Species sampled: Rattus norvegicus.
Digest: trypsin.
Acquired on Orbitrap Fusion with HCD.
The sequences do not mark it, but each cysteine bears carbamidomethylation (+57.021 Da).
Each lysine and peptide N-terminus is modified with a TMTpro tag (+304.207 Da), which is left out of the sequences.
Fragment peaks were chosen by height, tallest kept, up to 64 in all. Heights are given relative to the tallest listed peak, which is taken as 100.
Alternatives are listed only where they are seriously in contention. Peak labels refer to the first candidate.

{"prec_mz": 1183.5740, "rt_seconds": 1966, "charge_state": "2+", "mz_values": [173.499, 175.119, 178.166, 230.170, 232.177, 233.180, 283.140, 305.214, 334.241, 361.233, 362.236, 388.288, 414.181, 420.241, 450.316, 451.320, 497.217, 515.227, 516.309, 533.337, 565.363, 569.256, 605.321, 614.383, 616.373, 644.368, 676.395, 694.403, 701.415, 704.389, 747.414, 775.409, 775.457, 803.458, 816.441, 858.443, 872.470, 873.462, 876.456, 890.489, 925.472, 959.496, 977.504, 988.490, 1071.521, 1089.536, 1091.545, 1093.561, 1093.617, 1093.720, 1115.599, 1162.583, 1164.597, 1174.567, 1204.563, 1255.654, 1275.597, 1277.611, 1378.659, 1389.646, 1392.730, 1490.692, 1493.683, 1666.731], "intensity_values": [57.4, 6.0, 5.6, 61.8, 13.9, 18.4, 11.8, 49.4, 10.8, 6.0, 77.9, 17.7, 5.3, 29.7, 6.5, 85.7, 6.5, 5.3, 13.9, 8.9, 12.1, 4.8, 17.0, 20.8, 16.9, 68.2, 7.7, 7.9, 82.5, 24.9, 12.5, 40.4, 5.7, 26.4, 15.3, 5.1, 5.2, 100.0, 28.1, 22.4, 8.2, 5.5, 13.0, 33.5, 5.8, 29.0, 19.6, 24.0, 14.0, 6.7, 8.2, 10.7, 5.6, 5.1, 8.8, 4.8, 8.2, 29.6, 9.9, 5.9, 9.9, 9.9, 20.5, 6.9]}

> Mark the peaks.
283.140 [int PGQ], 305.214 [cleaved tag], 334.241 [a1], 362.236 [b1], 414.181 [int PGQM], 451.320 [y1], 515.227 [int PGQMT], 516.309 [b3], 614.383 [y2], 616.373 [a4], 644.368 [b4], 701.415 [y3], 747.414 [a5], 775.409 [b5], 816.441 [y4], 858.443 [b6-18], 873.462 [y5], 876.456 [b6], 959.496 [b7-18], 977.504 [b7], 988.490 [y6], 1071.521 [y7-18], 1089.536 [y7], 1091.545 [b8], 1162.583 [b9], 1174.567 [prec-18^2+], 1204.563 [y8], 1275.597 [y9], 1277.611 [b10], 1378.659 [b11], 1389.646 [y10], 1490.692 [y11], 1493.683 [b12]

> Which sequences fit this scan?
GPGQMTTNADTDGDSYK (almost certain)